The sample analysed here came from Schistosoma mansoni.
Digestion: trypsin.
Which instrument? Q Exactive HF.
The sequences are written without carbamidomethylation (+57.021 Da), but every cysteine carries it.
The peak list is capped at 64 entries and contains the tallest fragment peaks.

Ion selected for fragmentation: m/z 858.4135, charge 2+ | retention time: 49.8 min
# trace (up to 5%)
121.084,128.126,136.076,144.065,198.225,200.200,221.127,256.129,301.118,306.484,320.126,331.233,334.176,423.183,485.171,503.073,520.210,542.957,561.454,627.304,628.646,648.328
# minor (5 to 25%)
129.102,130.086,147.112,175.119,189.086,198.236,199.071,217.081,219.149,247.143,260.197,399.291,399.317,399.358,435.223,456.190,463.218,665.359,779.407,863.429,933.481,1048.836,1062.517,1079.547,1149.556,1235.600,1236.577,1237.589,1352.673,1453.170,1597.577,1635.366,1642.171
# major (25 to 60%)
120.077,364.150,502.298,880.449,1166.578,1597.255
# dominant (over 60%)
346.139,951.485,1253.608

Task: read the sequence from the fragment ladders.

At charge 2+, a precursor m/z of 858.4135 gives a neutral mass of 1714.812 Da.

Start at 19.018 (water plus a proton) and follow the y series from the C-terminus:
y1 147.112: +128.094 = K
y2 260.197: +113.085 = L/I
y3 331.233: +71.036 = A
y5 502.298: +171.065 = tentatively G + N, order unknown
y6 665.359: +163.061 = Y
y7 779.407: +114.048 = N
y8 880.449: +101.042 = T
y9 951.485: +71.036 = A
y10 1079.547: +128.062 = Q
y11 1166.578: +87.031 = S
y12 1253.608: +87.030 = S
y13 1352.673: +99.065 = V
Remainder from the last y ion to MH+: 363.15 = an open gap

b-ion ladder, read starting at the N-terminus, from a single proton (1.007):
b2 217.081: +216.074 = tentatively D + T, or E + S, order unknown
b3 364.150: +147.069 = F
b4 463.218: +99.068 = V

What the steps support is <216.074>FVSSQATNY<171.065>ALK; they leave the rest open. Mass does not tell L from I, so L stands for either.

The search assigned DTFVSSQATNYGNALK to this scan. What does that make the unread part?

216.074 = DT (calculated 216.075)
171.065 = GN (calculated 171.064)
Calculated mass 1714.816 Da; observed 1714.812 Da.

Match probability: 0.99
Peak assignments: y1-H2O at 129.102, y1-NH3 at 130.086, imm(Y) at 136.076, y1 at 147.112, a2 at 189.086, b2-H2O at 199.071, b2 at 217.081, FV-CO internal at 219.149, FV internal at 247.143, y2 at 260.197, y3 at 331.233, FVS internal at 334.176, b3-H2O at 346.139, b3 at 364.150, a4 at 435.223, b4 at 463.218, y5 at 502.298, y12++ at 627.304, y6-NH3 at 648.328, y6 at 665.359, y7 at 779.407, y8-NH3 at 863.429, y8 at 880.449, y9-H2O at 933.481, y9 at 951.485, y10-NH3 at 1062.517, y10 at 1079.547, y11-NH3 at 1149.556, y11 at 1166.578, y12-H2O at 1235.600, y12-NH3 at 1236.577, y12-NH3 M+1 at 1237.589, y12 at 1253.608, y13 at 1352.673